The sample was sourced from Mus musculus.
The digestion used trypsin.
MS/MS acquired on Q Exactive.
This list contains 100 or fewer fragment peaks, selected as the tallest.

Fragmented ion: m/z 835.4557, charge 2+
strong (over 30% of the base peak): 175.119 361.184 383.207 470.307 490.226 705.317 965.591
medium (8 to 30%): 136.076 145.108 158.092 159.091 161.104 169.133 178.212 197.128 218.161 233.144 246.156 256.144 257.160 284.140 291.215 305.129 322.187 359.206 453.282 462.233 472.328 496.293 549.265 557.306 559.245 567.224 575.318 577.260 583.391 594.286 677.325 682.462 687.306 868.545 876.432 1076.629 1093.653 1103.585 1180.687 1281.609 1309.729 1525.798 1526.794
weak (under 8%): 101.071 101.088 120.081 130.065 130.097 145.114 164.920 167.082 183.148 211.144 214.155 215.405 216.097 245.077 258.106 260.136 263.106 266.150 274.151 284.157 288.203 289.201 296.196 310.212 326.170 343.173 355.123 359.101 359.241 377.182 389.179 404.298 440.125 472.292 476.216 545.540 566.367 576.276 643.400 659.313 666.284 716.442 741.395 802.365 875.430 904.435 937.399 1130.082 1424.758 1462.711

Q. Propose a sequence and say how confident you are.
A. {"(itraq4)-TDESQPWVLPVVR": 0.99}

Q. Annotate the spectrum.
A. 175.12: y1; 470.31: y4; 583.39: y5; 682.46: y6; 868.55: y7; 965.59: y8; 1093.65: y9; 1180.69: y10; 1309.73: y11; 1424.76: y12; 246.16: b1; 361.18: b2; 490.23: b3; 577.26: b4; 705.32: b5; 802.37: b6; 158.09: y1-NH3; 257.16: y2-NH3; 453.28: y4-NH3; 566.37: y5-NH3; 1076.63: y9-NH3; 343.17: b2-H2O; 559.25: b4-H2O; 687.31: b5-H2O; 218.16: a1; 462.23: a3; 549.27: a4; 677.33: a5; 169.13: int PV-CO; 183.15: int LP-CO; 197.13: int PV; 211.14: int LP; 216.10: int SQ; 245.08: int DE; 256.14: int PW-CO; 284.14: int PW; 296.20: int PVV; 310.21: int VLP; 383.21: int PWV; 496.29: int PWVL; 101.07: imm Q; 159.09: imm W; 145.11: intact tag